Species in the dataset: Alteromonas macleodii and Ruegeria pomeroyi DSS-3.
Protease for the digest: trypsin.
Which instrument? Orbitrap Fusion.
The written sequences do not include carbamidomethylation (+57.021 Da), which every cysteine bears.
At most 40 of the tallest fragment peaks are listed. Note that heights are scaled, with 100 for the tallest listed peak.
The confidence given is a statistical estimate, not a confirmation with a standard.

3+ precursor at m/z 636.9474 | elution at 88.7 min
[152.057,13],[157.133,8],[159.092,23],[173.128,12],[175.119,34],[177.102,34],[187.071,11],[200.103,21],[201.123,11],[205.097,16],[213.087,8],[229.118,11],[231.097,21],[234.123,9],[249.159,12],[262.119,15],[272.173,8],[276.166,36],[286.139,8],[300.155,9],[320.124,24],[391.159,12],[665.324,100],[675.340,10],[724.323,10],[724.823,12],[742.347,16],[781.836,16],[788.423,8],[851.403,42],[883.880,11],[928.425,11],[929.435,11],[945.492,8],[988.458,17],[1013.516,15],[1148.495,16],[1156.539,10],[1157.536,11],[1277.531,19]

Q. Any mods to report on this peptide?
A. No reportable modification.

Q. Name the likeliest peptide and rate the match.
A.
  AAGFDAVECHWPYETR [99%]

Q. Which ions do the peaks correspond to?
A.
159.092  immonium W
175.119  y1
177.102  GF-CO internal
187.071  DA internal
200.103  b3
201.123  VE-CO internal
205.097  GF internal
213.087  ET-H2O internal
229.118  VE internal
231.097  ET internal
276.166  y2
286.139  DAV internal
300.155  AVE internal
320.124  GFD internal
391.159  AGFD internal
665.324  y5
724.323  y11++
724.823  y11++ iso1
781.836  y12++
851.403  y6
883.880  y14++
988.458  y7
1148.495  y8
1277.531  y9